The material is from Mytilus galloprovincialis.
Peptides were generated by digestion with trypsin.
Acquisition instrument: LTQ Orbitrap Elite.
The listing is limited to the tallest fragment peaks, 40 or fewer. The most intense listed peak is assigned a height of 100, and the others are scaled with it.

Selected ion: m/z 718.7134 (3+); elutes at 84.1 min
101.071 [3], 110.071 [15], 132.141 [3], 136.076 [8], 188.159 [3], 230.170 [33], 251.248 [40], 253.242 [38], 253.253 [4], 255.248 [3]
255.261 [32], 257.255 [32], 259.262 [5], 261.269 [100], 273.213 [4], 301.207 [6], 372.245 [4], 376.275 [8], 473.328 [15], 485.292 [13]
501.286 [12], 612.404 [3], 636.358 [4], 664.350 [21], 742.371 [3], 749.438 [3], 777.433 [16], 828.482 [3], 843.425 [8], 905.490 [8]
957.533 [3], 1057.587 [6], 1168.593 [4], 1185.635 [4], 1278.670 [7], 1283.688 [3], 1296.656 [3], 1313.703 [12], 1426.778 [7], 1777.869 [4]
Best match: [TMT6plex]-AAEYLQQM[Oxidation]ESERPK[TMT6plex] 99%
Modified residues: a TMT 6/10/11-plex tag on the N-terminus, oxidation on M8 and a TMT 6/10/11-plex tag on K14
Molecular formula: C87[13C]8H154N22[15N]2O30S
Matched intensity: 35%
Backbone bonds with an ion: 8 of 13
From protein: Actin-modulator (MGAL_10B082711, A0A8B6HGI4)
Residues: 220-233
Protein's organism: Mytilus galloprovincialis
Measured neutral mass: 2153.118 Da
Fragment ions: y1 +K[TMT6plex] = 376.275 | y2 +P = 473.328 | b1 +[TMT6plex]-A = 301.207 | b2 +A = 372.245 | b3 +E = 501.286 | b4 +Y = 664.350 | b5 +L = 777.433 | b6 +Q = 905.490 | y3-NH3 = 612.404 | y5-NH3 = 828.482 | y7-CH4SO = 1057.587 | y8-CH4SO = 1185.635 | y9-CH4SO = 1313.703 | y10-CH4SO = 1426.778 | a1 = 273.213 | a4 = 636.358 | a5 = 749.438 | Imm-Q = 101.071 | Imm-Y = 136.076 | cleaved tag = 230.170